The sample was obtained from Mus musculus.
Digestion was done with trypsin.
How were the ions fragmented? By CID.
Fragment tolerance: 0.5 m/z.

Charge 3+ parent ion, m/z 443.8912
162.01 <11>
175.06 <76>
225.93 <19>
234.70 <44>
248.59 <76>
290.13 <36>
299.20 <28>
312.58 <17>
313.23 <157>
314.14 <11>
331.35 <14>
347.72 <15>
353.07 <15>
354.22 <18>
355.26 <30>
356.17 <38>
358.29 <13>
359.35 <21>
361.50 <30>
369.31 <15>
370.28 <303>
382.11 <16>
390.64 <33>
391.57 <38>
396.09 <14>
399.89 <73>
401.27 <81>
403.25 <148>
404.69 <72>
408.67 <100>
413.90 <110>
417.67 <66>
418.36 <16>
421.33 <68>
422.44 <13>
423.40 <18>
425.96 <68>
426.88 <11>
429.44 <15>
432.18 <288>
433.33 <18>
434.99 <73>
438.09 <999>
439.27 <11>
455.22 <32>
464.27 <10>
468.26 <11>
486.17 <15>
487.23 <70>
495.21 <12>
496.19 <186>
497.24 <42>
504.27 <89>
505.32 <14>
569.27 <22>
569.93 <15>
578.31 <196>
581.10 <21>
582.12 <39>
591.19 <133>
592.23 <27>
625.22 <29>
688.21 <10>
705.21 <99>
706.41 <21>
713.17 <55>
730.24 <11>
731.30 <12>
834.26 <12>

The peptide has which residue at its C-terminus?
The residue is arginine (R).

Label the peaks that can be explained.
y1 +R = 175.06 | y2 +D = 290.13 | y3 +L = 403.25 | y4 +T = 504.27 | y5 +S = 591.19 | y6 +N = 705.21 | y7 2+ +E = 417.67 | b1 +[TMT6plex]-E = 359.35 | b2 +H = 496.19 | b2 2+ = 248.59 | b3 +E = 625.22 | b3 2+ = 313.23 | b4 2+ +N = 370.28 | b5 2+ +S = 413.90 | b8 2+ +TLD = 578.31 | y7-H2O 2+ = 408.67 | prec-H2O 3+ = 438.09 | b2 M+1 = 497.24 | y4 M+1 = 505.32 | y5 M+1 = 592.23 | y6 M+1 = 706.41

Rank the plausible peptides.
[TMT6plex]-EHENSTLDR - 0.99

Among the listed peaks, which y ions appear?
y1, y2, y3, y4, y5, y6 and y7.